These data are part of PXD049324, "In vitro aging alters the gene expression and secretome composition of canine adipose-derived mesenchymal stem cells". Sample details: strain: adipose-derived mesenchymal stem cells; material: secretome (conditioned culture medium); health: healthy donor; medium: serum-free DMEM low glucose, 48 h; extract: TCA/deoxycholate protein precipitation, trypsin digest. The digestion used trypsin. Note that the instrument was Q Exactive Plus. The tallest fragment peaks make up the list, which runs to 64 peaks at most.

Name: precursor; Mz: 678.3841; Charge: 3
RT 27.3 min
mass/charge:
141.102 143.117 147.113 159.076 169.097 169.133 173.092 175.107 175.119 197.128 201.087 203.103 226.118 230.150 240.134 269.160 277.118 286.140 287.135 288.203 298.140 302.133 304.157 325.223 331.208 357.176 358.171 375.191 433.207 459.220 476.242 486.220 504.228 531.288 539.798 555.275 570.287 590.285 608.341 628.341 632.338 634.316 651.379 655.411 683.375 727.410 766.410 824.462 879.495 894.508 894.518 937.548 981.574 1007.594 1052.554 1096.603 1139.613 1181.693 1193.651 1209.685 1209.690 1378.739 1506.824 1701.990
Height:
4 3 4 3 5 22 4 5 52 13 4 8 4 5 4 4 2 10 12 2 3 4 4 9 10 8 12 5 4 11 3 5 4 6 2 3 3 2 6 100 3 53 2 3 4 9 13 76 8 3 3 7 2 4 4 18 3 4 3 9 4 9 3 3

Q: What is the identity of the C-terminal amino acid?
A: Arginine (R).

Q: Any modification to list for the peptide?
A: No, none to report.

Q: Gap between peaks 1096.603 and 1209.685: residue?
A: Taking the difference yields 113.082, in agreement with leucine or isoleucine (L/I), residue mass 113.084.

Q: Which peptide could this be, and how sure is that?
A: TTKPVKPAASDLPVPAEGVR
Estimated probability: 99%

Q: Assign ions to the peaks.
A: 141.102 -> internal PA-28; 159.076 -> internal AS; 169.097 -> internal PA; 169.133 -> internal PV-28; 173.092 -> internal AE-28; 175.107 -> a2; 175.119 -> y1; 197.128 -> internal PV; 201.087 -> internal AE; 203.103 -> b2; 230.150 -> internal TK; 240.134 -> internal PAA; 286.140 -> internal EGV; 298.140 -> internal PAE; 325.223 -> internal KPV; 331.208 -> y3; 357.176 -> internal AEGV; 531.288 -> y5; 539.798 -> b11-18(2+); 555.275 -> internal PAASDL; 628.341 -> y6; 632.338 -> y13-18(2+); 655.411 -> b6; 727.410 -> y7; 824.462 -> y8; 937.548 -> y9; 981.574 -> b10; 1096.603 -> b11; 1139.613 -> y11; 1181.693 -> a12; 1209.685 -> b12; 1378.739 -> y14; 1506.824 -> y15

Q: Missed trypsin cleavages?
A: Missed cleavages: none.

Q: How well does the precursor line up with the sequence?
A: We calculate m/z 678.3845, so the error is -0.6 ppm.